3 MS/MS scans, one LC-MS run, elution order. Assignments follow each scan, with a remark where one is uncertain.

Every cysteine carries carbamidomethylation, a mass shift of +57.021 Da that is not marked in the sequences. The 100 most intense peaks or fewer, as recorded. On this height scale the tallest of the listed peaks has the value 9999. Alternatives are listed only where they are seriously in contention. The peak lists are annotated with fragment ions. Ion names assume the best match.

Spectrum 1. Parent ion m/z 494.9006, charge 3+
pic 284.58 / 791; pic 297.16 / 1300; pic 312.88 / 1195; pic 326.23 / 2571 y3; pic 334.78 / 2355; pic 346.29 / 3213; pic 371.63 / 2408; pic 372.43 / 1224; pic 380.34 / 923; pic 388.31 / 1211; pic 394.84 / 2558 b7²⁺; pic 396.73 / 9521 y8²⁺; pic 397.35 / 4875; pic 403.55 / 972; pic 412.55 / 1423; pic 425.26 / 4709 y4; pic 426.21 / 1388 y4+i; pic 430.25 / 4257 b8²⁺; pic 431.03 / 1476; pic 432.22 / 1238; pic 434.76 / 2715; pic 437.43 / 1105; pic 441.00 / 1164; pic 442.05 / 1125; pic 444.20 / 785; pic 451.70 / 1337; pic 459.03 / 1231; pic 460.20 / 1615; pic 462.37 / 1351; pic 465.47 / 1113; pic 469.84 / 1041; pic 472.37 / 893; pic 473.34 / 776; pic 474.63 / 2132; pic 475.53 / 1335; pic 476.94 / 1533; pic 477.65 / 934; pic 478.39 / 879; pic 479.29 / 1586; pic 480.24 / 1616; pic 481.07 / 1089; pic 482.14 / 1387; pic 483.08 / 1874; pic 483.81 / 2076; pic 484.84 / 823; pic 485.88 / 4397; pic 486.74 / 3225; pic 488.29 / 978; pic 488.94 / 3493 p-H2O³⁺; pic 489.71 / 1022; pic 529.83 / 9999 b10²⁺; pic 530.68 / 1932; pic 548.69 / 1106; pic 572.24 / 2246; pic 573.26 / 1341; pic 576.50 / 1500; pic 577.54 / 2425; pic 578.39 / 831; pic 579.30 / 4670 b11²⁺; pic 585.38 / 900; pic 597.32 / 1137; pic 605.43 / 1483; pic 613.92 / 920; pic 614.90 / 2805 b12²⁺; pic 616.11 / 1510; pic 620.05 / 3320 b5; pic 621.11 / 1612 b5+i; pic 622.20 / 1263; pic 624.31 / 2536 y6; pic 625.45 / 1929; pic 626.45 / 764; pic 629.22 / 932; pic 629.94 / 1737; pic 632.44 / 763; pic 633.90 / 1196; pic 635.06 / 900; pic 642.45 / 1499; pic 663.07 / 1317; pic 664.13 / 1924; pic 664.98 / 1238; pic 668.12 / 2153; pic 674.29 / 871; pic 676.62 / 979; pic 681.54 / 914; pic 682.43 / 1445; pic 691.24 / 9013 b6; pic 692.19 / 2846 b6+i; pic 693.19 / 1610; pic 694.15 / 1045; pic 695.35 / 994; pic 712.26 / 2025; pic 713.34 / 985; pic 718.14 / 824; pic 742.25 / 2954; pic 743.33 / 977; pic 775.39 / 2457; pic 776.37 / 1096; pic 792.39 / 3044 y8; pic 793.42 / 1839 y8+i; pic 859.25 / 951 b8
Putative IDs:
- CAVCEAPAQAVAVH | confident

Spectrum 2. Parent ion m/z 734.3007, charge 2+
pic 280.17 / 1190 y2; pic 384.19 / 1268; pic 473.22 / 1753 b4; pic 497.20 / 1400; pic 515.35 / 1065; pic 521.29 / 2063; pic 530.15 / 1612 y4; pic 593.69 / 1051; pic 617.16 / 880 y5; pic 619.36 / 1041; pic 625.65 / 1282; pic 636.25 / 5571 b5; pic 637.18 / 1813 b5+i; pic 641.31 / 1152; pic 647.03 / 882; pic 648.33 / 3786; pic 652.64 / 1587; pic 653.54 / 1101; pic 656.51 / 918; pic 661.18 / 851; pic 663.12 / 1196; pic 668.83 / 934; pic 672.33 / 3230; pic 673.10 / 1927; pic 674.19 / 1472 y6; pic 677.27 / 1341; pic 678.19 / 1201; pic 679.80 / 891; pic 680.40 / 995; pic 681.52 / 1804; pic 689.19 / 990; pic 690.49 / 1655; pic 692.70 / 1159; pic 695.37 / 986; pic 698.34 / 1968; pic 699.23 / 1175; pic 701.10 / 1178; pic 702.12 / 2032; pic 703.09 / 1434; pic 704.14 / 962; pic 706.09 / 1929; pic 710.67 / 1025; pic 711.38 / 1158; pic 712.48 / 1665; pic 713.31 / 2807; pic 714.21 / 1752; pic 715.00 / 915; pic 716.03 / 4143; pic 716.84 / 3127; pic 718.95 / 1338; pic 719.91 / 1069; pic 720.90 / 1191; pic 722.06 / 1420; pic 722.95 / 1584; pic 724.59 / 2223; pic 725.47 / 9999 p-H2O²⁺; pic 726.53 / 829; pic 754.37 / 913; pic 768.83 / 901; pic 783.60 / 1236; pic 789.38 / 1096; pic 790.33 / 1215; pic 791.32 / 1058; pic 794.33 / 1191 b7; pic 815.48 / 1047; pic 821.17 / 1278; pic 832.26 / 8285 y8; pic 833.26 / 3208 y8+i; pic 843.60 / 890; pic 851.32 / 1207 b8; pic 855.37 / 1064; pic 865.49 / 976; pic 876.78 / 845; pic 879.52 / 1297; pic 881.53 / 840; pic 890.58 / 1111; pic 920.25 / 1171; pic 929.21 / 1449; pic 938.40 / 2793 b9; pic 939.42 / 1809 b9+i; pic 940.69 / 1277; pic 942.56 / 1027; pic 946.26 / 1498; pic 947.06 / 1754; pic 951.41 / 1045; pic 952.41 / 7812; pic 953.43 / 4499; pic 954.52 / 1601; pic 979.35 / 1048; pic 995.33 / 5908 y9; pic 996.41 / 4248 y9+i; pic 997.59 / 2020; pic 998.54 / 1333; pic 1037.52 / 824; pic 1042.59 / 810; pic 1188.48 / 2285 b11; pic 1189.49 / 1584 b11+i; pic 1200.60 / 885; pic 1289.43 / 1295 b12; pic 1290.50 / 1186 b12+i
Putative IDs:
- AQCIYTGGSSYTC | confident

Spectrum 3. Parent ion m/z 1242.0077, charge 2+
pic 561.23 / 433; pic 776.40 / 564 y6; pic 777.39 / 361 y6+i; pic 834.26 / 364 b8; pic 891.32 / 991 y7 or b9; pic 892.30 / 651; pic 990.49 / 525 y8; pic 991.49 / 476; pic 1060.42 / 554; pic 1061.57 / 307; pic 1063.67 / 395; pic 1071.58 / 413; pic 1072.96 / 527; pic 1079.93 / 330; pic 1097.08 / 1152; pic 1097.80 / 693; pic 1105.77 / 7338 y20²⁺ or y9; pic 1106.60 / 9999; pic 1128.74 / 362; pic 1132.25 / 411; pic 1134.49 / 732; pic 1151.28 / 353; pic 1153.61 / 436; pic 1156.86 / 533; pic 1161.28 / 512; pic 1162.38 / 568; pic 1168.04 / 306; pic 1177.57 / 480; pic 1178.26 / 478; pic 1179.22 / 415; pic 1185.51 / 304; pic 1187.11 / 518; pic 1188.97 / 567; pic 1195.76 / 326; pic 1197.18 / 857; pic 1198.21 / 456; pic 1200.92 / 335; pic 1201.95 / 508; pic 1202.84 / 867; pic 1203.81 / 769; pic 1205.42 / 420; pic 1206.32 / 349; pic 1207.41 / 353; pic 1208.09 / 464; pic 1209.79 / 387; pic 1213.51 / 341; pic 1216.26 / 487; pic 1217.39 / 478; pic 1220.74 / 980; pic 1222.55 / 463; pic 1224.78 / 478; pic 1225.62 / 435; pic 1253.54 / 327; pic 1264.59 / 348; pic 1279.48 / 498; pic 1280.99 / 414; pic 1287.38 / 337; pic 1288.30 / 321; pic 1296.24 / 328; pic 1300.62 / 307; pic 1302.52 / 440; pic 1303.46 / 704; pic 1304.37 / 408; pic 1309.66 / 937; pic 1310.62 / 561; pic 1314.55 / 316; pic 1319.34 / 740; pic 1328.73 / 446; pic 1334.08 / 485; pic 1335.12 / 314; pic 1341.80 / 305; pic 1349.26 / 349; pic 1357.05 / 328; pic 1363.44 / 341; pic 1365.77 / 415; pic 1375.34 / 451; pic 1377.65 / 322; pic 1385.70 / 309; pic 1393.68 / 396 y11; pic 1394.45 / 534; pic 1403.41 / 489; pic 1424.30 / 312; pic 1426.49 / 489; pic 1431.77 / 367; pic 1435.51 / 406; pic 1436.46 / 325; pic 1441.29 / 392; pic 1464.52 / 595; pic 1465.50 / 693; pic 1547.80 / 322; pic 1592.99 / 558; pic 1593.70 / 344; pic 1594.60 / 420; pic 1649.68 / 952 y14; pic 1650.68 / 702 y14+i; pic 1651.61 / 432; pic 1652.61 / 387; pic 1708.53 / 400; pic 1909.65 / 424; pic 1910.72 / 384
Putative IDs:
- CLPGFSGDGQACQDVDECQPSR | leaning

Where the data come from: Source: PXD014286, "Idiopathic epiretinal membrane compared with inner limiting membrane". Source organism: Homo sapiens. The study compares the proteome of epiretinal membranes from patients with idiopathic epiretinal membrane against the inner limiting membrane from patients with idiopathic macular hole, using label-free nLC-MS/MS. Sample conditions: material: epiretinal membrane; clinical group: idiopathic epiretinal membrane. Protease for the digest: trypsin. Peptides were fragmented with CID and the spectra were recorded on Orbitrap Fusion. Low-resolution MS/MS; allow 0.5 m/z on fragment masses.